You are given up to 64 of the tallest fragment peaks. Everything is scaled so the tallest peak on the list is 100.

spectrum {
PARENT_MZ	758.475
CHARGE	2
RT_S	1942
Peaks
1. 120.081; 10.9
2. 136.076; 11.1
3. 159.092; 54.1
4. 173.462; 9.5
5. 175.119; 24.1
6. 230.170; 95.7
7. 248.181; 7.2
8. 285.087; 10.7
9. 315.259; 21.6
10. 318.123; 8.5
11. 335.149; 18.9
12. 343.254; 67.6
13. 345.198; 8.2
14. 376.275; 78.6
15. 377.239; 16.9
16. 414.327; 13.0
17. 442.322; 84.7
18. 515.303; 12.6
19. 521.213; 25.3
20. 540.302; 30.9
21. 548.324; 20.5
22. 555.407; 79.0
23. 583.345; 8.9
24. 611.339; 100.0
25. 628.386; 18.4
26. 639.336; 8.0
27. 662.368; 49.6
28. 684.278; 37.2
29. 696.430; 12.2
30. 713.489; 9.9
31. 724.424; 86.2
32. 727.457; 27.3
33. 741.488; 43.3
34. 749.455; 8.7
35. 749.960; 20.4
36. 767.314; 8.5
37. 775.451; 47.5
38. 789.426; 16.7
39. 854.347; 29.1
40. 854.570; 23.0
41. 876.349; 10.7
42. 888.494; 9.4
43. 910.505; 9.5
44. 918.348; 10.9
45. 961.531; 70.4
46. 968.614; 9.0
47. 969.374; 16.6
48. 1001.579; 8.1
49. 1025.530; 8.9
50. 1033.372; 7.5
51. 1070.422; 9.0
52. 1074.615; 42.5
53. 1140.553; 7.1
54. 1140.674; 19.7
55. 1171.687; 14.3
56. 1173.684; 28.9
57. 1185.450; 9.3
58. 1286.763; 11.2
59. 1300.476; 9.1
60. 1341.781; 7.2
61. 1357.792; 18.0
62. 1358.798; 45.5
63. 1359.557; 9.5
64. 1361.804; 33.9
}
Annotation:
159.09 → immonium W
230.17 → whole tag
315.26 → a1
343.25 → b1
376.28 → y1
414.33 → a2
442.32 → b2
548.32 → y3
555.41 → b3
662.37 → y4
713.49 → a4
741.49 → b4
749.96 → prec-NH3^2
775.45 → y5
854.57 → b5
961.53 → y6
968.61 → b6
1074.62 → y7
1173.68 → y8
Sequence: [+229.1629]-LVIWINGDK[+229.1629]
Estimated probability: 90%
Modifications: a TMT 6/10/11-plex tag on the N-terminus and a TMT 6/10/11-plex tag on K9
Elemental formula: C66[13C]8H120N14[15N]2O17
Calculated monoisotopic mass: 1514.9226 Da
Matched intensity: 51%
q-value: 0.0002
Protein: Maltose/maltodextrin-binding periplasmic protein (malE, P0AEX9)
Residues: 33-41
Measured neutral mass: 1514.935 Da
Order not shown by the fragments: G7-D8
Another precursor seems to contribute: [+229.1629]-DGLIVPIFQER [z=2] - y1 175.12, b3 515.30, b4 628.39, b5 727.46, y6 789.43, y7 888.49, y8 1001.58, y10 1171.69

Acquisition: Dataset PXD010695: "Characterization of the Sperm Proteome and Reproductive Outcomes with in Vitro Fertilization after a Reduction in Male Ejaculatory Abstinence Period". Material from Homo sapiens was analysed. Sample conditions: material: sperm from semen; clinical group: normal. Enzymatic digestion was performed using trypsin. The instrument was Orbitrap Fusion, and the fragmentation method was HCD.